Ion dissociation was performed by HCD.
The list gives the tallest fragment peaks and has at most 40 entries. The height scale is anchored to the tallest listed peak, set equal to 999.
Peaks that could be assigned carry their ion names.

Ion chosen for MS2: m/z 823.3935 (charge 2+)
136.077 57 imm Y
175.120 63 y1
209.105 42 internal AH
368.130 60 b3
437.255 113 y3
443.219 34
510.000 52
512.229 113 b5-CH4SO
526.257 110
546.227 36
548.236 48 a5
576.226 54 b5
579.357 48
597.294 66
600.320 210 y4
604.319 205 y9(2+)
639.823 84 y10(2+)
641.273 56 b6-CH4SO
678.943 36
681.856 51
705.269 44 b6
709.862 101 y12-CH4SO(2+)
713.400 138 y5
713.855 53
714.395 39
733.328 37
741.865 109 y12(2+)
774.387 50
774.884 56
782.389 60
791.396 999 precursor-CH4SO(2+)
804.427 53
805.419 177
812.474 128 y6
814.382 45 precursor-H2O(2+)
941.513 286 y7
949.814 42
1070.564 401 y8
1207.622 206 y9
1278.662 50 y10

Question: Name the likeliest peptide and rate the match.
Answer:
1. YGM[Oxidation]AHEEVIYYVR, 99%

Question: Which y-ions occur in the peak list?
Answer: y1, y3, y4, y5, y6, y7, y8, y9, y10 and y12.

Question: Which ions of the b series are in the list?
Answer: b3, b5 and b6.

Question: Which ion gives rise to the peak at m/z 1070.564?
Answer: The peak at m/z 1070.564 is the ion y8, which here means the last 8 residues (EEVIYYVR), charge 1+.

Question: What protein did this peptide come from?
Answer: Muscle, skeletal receptor tyrosine-protein kinase (MUSK, O15146), residues 804 to 816.